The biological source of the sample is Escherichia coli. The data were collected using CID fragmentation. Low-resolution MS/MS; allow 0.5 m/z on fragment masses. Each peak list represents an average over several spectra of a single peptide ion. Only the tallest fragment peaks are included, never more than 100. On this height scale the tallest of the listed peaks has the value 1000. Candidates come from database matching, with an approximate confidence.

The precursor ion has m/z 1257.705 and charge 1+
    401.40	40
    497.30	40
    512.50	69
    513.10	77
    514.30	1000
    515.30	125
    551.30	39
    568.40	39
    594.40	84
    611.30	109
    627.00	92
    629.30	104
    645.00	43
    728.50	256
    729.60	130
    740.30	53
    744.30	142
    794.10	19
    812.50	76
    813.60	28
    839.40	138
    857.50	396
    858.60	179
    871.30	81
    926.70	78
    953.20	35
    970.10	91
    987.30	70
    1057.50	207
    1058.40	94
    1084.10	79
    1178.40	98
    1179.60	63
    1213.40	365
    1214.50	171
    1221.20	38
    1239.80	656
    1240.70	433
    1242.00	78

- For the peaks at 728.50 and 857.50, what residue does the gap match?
  Peak-to-peak difference 129.00; matches glutamate (E), residue mass 129.04.

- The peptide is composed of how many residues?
  It contains 11 residues.

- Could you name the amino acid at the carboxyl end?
  Arginine [R].

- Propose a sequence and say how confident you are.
  VTAEEVDILLR 0.99

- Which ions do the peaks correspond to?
  514.30: y4
515.30: y4 isotope
611.30: b6-H2O or y5-H2O
629.30: b6 or y5
728.50: y6
729.60: y6 isotope
744.30: b7
839.40: b8-H2O or y7-H2O
857.50: y7
858.60: y7 isotope
1057.50: y9
1058.40: y9 isotope
1239.80: p-H2O

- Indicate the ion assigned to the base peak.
  The annotation at m/z 514.30 is y4, which stands for the last 4 residues (ILLR), charge 1+.

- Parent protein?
  Anaerobic glycerol-3-phosphate dehydrogenase subunit A (glpA, P0A9C0), residues 283 to 293.

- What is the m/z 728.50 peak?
  m/z: 728.50 | Ion: y6 | Description: the last 6 residues (VDILLR), charge 1+

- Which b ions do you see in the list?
  b7.